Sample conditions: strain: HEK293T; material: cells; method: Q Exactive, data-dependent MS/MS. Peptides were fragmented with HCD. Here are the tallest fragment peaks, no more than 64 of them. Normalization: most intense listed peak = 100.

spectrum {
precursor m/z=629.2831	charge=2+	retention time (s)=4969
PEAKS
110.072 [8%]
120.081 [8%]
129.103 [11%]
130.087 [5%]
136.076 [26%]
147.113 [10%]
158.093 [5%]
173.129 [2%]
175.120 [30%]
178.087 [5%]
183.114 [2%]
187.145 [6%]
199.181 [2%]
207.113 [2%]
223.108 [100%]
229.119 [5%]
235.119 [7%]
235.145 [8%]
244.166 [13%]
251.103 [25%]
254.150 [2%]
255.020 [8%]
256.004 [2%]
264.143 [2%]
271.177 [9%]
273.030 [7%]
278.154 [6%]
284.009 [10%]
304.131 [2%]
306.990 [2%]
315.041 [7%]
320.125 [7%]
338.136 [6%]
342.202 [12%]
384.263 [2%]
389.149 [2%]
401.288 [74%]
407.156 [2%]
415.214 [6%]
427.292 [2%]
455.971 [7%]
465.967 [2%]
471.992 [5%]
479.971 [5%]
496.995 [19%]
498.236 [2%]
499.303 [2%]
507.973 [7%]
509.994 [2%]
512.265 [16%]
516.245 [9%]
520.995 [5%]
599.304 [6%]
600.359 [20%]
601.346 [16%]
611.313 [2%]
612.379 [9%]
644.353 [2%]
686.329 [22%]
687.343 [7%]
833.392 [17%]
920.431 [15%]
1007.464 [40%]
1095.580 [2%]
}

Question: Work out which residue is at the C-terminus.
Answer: K = lysine.

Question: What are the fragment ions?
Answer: 147.113 y1 +K, 278.154 y2 +M, 415.214 y3 +H, 512.265 y4 +P, 599.304 y5 +S, 686.329 y6 +S, 833.392 y7 +F, 920.431 y8 +S, 1007.464 y9 +S, 251.103 b2 +SY, 338.136 b3 +S, 129.103 y1-H2O, 130.087 y1-NH3, 320.125 b3-H2O, 407.156 b4-H2O, 223.108 a2, 235.119 int PH, 110.072 imm. H, 120.081 imm. F, 136.076 imm. Y

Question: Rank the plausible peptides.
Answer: SYSSFSSPHMK
Certainty: almost certain, 99%

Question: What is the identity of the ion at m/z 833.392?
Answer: The ion y7 gives the peak at m/z 833.392; it corresponds to the last 7 residues (FSSPHMK), charge 1+.